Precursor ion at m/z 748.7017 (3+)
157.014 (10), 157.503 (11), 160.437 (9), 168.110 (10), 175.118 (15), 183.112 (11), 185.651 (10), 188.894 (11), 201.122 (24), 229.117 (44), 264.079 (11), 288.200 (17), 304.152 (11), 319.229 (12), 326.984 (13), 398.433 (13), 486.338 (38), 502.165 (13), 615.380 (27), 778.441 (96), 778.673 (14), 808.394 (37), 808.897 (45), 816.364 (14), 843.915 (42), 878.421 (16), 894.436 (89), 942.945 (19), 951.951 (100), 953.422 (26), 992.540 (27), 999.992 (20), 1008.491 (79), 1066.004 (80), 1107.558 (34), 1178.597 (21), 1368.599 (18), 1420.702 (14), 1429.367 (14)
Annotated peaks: no assignments
Likeliest peptide: no reliable match
Observed mass: 2243.083 Da

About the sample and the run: Proteolysis was carried out with trypsin. Tandem mass spectra were obtained on Orbitrap Fusion Lumos by means of HCD fragmentation.